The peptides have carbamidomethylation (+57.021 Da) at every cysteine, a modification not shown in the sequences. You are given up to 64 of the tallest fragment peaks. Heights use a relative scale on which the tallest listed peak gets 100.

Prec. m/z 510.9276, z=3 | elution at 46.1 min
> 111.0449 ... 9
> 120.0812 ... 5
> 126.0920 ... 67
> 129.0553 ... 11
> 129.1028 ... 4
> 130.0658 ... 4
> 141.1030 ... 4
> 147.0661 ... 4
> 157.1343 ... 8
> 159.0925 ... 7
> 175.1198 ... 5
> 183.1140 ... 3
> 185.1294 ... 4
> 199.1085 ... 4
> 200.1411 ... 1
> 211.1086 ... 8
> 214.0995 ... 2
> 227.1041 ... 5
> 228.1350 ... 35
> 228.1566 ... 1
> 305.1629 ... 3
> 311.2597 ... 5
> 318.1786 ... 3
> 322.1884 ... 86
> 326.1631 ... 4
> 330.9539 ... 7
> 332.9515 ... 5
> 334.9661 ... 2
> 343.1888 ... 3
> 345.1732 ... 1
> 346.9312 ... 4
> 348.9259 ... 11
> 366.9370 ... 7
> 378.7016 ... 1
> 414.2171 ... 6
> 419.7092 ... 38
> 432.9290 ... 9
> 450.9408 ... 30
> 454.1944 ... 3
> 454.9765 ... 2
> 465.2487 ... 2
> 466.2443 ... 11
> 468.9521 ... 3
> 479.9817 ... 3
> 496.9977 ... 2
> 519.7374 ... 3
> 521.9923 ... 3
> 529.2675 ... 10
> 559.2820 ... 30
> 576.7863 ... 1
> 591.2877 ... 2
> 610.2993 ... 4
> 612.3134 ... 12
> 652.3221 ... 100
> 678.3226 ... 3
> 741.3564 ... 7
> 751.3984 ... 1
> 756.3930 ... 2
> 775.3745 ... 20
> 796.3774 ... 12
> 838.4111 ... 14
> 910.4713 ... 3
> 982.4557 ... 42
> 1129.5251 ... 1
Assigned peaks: 120.0812 imm. F, 159.0925 imm. W, 175.1198 y1, 200.1411 a2, 211.1086 b2-NH3, 228.1350 b2, 305.1629 y2-NH3, 322.1884 y2, 343.1888 internal WR, 378.7016 b5++, 414.2171 b3, 454.1944 internal PSGPD, 466.2443 y8++, 529.2675 internal WWR, 559.2820 y9++, 591.2877 y5, 652.3221 y10++, 678.3226 y6, 756.3930 b5, 775.3745 y7
Best candidate: [Acetyl]-GKWWRPSGPDFR (high, 99%)
Modified residues: acetylation on the N-terminus
Elemental formula: C72H99N21O17
Calculated monoisotopic mass: 1529.7528 Da
Neutral mass: 1529.761 Da

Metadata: Sample species: Homo sapiens. The protein sample was treated with trypsin for digestion. The technique used to fragment the peptides was HCD.